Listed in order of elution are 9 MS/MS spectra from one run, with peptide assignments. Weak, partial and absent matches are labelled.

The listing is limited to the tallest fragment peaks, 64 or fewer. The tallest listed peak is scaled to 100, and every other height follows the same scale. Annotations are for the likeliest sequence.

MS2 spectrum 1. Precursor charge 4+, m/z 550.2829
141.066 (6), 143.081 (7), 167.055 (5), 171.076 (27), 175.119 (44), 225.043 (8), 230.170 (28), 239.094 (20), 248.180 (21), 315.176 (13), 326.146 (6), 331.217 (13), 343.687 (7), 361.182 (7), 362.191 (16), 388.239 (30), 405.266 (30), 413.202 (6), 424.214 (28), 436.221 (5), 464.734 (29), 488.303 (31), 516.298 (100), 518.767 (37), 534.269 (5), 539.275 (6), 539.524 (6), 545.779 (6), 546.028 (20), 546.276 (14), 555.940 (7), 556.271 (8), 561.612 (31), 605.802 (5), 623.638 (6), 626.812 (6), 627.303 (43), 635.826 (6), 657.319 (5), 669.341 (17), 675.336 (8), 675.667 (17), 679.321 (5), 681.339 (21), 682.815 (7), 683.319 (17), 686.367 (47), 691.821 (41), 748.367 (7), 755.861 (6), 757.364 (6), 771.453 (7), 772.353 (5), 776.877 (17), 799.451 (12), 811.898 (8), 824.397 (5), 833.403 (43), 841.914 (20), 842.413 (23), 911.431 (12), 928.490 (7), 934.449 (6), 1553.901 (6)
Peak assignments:
ion	m/z
y1 +R	175.119
y3 +GE	361.182
y8(2+)	436.221
y9(2+) +G	464.734
y10(3+) +R	362.191
y12(3+) +GE	424.214
y16(2+)	841.914
y16(3+)	561.612
y18(2+) +GQ	934.449
b1 +(tmt)-T	331.217
b2 +G	388.239
b3 +Q	516.298
b5 +P(ox)G	686.367
b6 +L	799.451
b7 +E	928.490
b10(2+) +GER	635.826
b18(3+)	675.336
y7-NH3	757.364
y9-NH3	911.431
y10-NH3(2+)	534.269
y12-H2O(2+)	626.812
y12-NH3(2+)	627.303
y13-NH3(2+)	691.821
y14-NH3(2+)	748.367
y15-NH3(2+)	776.877
y16-NH3(2+)	833.403
b5-NH3	669.341
a3	488.303
a6	771.453
precursor-H2O(4+)	545.779
precursor-NH3(4+)	546.028
int(P(ox)G-CO)	143.081
int(P(ox)G)	171.076
int(P(ox)GLE)	413.202
tag ion	230.170
precursor-NH3(4+) iso1	546.276
b18(3+) iso1	675.667
y16(2+) iso1	842.413
Proposed sequence: (tmt)-TGQP(ox)GLEGERGPP(ox)GSRGER
Conf.: 75%

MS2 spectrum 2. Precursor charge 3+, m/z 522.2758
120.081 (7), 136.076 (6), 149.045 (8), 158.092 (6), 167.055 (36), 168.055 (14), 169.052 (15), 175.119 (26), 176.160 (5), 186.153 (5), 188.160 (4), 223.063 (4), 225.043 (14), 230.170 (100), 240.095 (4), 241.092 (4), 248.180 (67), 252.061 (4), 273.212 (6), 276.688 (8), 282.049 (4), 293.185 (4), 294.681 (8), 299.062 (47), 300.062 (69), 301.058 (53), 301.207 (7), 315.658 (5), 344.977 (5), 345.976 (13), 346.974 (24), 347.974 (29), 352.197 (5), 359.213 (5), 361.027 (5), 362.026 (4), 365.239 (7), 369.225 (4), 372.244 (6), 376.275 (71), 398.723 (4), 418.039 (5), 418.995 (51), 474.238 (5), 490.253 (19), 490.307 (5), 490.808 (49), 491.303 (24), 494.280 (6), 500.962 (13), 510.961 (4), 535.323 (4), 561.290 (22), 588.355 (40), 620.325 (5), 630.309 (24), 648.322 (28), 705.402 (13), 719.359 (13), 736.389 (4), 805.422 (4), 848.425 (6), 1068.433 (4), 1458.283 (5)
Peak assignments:
ion	m/z
y1 +K(tmt)	376.275
y2 +D	491.303
y3 +P	588.355
y3(2+)	294.681
b1 +(tmt)-E	359.213
b2 +M	490.253
b3 +A	561.290
b4 +S	648.322
b5 +A	719.359
b4-H2O	630.309
a4	620.325
tag ion	230.170
Proposed sequence: (tmt)-EMASAQEPDK(tmt) picked at isotope +1
Conf.: 99%
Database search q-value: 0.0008

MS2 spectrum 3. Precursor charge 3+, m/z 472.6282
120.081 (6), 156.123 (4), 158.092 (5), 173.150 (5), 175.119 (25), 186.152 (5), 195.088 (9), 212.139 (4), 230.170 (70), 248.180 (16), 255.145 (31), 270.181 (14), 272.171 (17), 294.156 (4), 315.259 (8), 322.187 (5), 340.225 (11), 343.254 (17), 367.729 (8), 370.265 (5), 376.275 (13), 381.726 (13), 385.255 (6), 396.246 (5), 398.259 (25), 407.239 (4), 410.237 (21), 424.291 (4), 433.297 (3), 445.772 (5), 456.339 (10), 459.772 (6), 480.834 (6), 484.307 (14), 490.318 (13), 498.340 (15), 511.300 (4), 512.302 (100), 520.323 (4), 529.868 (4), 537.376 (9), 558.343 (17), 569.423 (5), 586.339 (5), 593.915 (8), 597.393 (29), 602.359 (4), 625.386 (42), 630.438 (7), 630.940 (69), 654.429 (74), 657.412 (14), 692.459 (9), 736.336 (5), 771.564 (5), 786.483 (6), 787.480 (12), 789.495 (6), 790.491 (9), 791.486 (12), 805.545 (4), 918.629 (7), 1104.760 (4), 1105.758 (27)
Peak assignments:
ion	m/z
y1 +R	175.119
y2 +P	272.171
y3 +L	385.255
y4 +I	498.340
y6 +GV	654.429
y7 +H	791.486
y7(2+)	396.246
b2 +(tmt)-PA	398.259
b3 +N	512.302
b4 +L	625.386
b5(2+) +H	381.726
b6(2+) +G	410.237
b7(2+) +V	459.772
y1-NH3	158.092
y2-NH3	255.145
a2	370.265
a3	484.307
a4	597.393
int(HG)	195.088
int(GVI)	270.181
int(HGV)	294.156
int(LHGV)	407.239
tag ion	230.170
Proposed sequence: (tmt)-PANLHGVILPR
Conf.: 99%
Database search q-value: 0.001

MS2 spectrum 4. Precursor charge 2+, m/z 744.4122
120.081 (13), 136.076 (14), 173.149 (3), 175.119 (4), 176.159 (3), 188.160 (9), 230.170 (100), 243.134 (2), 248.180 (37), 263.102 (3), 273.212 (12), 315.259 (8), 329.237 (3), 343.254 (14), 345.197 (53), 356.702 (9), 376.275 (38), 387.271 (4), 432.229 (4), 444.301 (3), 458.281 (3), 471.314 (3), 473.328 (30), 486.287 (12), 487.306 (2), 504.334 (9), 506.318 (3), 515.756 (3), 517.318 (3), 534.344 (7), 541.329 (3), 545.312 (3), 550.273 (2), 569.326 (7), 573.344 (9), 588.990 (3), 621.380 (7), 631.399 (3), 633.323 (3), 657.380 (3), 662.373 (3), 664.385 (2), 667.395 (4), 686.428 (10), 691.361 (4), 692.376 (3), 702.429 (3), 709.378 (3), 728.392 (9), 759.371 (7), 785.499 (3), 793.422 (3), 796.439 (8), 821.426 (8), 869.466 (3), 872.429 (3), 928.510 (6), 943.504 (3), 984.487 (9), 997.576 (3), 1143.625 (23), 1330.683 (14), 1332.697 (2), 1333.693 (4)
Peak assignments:
ion	m/z
y1 +K(tmt)	376.275
y2 +Q	504.334
y3 +Y	667.395
y4 +E	796.439
y5 +F	943.504
y7 +SL	1143.625
b1 +(tmt)-N(deam)	345.197
b2 +S	432.229
b3 +L	545.312
b4 +F	692.376
b5 +E	821.426
b6 +Y	984.487
y2-NH3	487.306
a3	517.318
a4	664.385
immonium F	120.081
immonium Y	136.076
tag ion	230.170
Proposed sequence: (tmt)-N(deam)SLFEYQK(tmt)
Conf.: 99%
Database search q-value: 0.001

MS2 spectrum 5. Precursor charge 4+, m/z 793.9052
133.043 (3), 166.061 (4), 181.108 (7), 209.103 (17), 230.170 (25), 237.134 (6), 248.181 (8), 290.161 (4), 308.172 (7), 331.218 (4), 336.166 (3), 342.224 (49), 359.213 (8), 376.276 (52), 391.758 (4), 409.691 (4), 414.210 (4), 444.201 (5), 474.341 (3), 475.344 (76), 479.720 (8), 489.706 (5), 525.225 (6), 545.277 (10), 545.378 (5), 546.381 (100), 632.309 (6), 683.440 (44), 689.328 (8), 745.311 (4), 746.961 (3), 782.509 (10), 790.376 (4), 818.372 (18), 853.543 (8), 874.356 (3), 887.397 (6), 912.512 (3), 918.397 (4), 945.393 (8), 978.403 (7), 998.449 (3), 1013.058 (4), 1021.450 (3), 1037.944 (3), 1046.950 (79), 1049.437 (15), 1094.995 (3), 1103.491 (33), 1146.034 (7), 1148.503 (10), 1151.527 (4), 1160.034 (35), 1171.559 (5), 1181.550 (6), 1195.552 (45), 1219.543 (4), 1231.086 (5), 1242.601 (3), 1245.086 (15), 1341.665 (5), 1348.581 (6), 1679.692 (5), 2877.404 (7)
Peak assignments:
ion	m/z
y1 +K(tmt)	376.276
y2 +V	475.344
y3 +A	546.381
y4 +H	683.440
y4(2+)	342.224
y5 +V	782.509
y5(2+)	391.758
y6 +A	853.543
y12(2+)	746.961
y15(2+) +SED	912.512
b1 +(tmt)-E	359.213
b3 +GE	545.277
b4 +S	632.309
b5 +G	689.328
b6 +E	818.372
b7 +C(cam)	978.403
b8 +A	1049.437
b9 +V	1148.503
b10 +A	1219.543
b11 +E	1348.581
b14 +SED	1679.692
b15(2+) +R	918.397
b18(2+) +AAD	1046.950
b19(2+) +L	1103.491
b20(2+) +L	1160.034
b21(2+) +A	1195.552
b22(2+) +V	1245.086
b18-H2O(2+)	1037.944
b20-NH3(2+)	1151.527
a1	331.218
a6	790.376
a8	1021.450
int(HA-CO)	181.108
int(HA)	209.103
int(VH)	237.134
int(AVH)	308.172
int(DRAA)	414.210
immonium C(cam)	133.043
tag ion	230.170
Proposed sequence: (tmt)-EGESGEC(cam)AVAESEDRAADLLAVHAVK(tmt) picked at isotope +1
Conf.: 99%
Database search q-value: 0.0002

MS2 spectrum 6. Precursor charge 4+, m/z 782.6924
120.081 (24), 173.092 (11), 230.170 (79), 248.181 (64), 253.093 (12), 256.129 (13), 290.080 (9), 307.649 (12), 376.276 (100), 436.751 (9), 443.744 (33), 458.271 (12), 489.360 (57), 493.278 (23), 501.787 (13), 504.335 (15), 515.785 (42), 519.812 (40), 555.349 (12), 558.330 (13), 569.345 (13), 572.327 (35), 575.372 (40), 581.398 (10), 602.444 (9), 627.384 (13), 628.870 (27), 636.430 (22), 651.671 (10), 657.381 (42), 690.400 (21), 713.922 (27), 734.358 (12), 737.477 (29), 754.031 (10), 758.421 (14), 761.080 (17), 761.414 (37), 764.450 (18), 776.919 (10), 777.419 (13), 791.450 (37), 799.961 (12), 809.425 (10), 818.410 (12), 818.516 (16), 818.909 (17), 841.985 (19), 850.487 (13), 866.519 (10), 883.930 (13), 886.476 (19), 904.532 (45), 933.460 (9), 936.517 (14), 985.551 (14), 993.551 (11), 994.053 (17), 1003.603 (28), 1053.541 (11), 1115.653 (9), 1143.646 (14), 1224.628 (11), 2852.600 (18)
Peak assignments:
ion	m/z
y1 +K(tmt)	376.276
y2 +Q	504.335
y3 +A	575.372
y4 +D	690.400
y5 +T	791.450
y6 +L	904.532
y7 +V	1003.603
b5(2+)	436.751
b7(2+) +AS	515.785
b8 +L	1143.646
b8(2+)	572.327
b9(2+) +I	628.870
b10(2+) +G	657.381
b11(2+) +L	713.922
b12(2+) +T	764.450
b13(2+) +A	799.961
b14(2+) +T	850.487
b17(2+) +ATN	993.551
a8	1115.653
int(TA)	173.092
immonium F	120.081
tag ion	230.170
b17(2+) iso1	994.053
Proposed sequence: (tmt)-RQFPNASLIGLTATATNHVLTDAQK(tmt) picked at isotope +2
Conf.: 95%
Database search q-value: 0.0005

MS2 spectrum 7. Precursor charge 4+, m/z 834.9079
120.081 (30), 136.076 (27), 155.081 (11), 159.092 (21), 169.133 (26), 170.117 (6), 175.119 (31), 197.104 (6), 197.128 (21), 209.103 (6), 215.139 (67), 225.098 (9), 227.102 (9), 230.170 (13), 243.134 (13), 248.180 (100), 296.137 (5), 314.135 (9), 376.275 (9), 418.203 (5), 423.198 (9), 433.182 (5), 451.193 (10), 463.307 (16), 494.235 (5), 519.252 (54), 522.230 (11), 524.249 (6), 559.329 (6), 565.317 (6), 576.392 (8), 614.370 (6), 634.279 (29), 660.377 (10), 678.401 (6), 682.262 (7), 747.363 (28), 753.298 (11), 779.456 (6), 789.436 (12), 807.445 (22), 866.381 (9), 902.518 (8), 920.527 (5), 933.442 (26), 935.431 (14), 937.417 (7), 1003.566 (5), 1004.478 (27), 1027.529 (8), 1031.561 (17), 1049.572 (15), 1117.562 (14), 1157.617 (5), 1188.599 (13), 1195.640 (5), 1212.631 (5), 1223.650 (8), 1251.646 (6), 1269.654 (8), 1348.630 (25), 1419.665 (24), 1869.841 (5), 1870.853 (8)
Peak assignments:
ion	m/z
y1 +R	175.119
y3 +QD	418.203
y4 +T	519.252
y5 +D	634.279
y6 +L	747.363
y7 +W	933.442
y8 +A	1004.478
y9 +L	1117.562
y10 +A	1188.599
y11 +C(cam)	1348.630
y12 +A	1419.665
y16	1869.841
y16(2+)	935.431
b5	807.445
b6 +L	920.527
b7 +E	1049.572
b8 +Y	1212.631
b9 +G	1269.654
y8-NH3(2+)	494.235
b5-H2O	789.436
b6-H2O	902.518
b7-H2O	1031.561
b9-H2O	1251.646
int(GP)	155.081
int(PV-CO)	169.133
int(SH-CO)	197.104
int(PV)	197.128
int(HA)	209.103
int(LE-CO)	215.139
int(SH)	225.098
int(PE)	227.102
int(LE)	243.134
int(SHA)	296.137
int(PES)	314.135
int(PESH)	451.193
int(PESHA)	522.230
int(PESHAC(cam))	682.262
immonium F	120.081
immonium Y	136.076
immonium W	159.092
tag ion	230.170
y16 iso1	1870.853
Proposed sequence: (tmt)-EIFTSLEYGPVPESHAC(cam)ALAWLDTQDR picked at isotope +2
Conf.: 90%
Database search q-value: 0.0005

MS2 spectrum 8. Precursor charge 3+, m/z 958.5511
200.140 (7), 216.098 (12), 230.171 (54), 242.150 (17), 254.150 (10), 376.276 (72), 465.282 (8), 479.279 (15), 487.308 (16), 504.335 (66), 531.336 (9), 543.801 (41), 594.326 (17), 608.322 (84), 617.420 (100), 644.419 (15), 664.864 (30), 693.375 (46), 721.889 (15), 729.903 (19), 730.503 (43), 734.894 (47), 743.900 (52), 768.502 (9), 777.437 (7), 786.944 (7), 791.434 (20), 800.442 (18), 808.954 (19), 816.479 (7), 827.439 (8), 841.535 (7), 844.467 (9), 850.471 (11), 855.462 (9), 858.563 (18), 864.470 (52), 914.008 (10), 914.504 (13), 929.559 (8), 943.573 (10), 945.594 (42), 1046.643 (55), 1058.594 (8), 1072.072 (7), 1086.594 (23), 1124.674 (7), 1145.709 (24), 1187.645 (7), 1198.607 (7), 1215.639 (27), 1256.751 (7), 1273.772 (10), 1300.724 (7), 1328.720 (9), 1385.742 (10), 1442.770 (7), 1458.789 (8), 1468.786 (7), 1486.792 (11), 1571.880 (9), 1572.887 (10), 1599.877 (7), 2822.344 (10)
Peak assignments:
ion	m/z
y1 +K(tmt)	376.276
y2 +Q	504.335
y3 +L	617.420
y4 +I	730.503
y5 +Q	858.563
y6 +S	945.594
y7 +T	1046.643
y8 +V	1145.709
y9 +Q	1273.772
b5	844.467
b6(2+) +L	479.279
b7 +E	1086.594
b7(2+)	543.801
b8 +E	1215.639
b8(2+)	608.322
b9 +L	1328.720
b9(2+)	664.864
b10 +G	1385.742
b10(2+)	693.375
b11 +T	1486.792
b11(2+)	743.900
b12 +L	1599.877
b12(2+)	800.442
b13(2+) +Q	864.470
b14(2+) +V	914.008
b17(2+) +TSQ	1072.072
y2-NH3	487.308
y5-NH3	841.535
y9-NH3	1256.751
b5-NH3	827.439
b8-NH3	1198.607
b11-H2O	1468.786
b11-H2O(2+)	734.894
b12-H2O(2+)	791.434
b13-H2O(2+)	855.462
a7	1058.594
a8	1187.645
a9	1300.724
a11	1458.789
a12	1571.880
int(SQ)	216.098
int(LQ)	242.150
tag ion	230.171
b14(2+) iso1	914.504
a12 iso1	1572.887
Proposed sequence: (tmt)-RC(cam)LNALEELGTLQVTSQILQK(tmt) picked at isotope +1
Conf.: 99%
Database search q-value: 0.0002

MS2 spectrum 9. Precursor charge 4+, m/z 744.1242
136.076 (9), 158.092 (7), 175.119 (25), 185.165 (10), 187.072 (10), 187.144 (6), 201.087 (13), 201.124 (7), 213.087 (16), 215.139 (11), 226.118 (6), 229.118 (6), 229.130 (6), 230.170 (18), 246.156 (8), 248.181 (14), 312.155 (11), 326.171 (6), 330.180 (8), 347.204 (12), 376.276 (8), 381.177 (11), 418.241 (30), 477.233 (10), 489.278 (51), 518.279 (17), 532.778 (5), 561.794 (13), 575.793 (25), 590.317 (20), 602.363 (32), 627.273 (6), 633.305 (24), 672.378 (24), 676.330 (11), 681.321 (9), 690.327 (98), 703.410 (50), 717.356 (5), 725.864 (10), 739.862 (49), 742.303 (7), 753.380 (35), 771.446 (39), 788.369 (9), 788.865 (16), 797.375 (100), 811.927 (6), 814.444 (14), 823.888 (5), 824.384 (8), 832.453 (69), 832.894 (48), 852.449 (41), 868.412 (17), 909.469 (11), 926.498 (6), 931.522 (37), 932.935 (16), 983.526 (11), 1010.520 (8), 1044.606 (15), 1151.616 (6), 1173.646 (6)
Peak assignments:
ion	m/z
y1 +R	175.119
y2 +A	246.156
y3 +T	347.204
y4 +A	418.241
y5 +A	489.278
y6 +I	602.363
y7 +T	703.410
y8 +E	832.453
y9 +V	931.522
y10 +L	1044.606
y11 +E	1173.646
b2 +(tmt)-SC(cam)	477.233
b3 +L	590.317
b4 +Y	753.380
b5 +V	852.449
b6 +G	909.469
y1-NH3	158.092
y2-NH3	229.130
y3-NH3	330.180
y8-H2O	814.444
immonium Y	136.076
tag ion	230.170
Proposed sequence: (tmt)-SC(cam)LYVGM(ox)ASDNVDAAELVETIAATAR picked at isotope +1
Conf.: 85%
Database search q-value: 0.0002

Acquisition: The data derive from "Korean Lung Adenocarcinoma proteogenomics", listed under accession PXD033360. Material from Homo sapiens was analysed. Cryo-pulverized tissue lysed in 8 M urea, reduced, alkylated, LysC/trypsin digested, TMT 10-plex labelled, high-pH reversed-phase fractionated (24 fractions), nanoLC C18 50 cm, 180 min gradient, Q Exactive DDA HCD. Recorded for this sample: material: lung tissue; clinical group: never-smoker lung adenocarcinoma without EGFR or ALK alteration; extract: tryptic peptides, high-pH reversed-phase fraction, global proteome; fraction: 15. The digest was prepared with trypsin. Mass spectrometer: Q Exactive. Fragmentation method: HCD.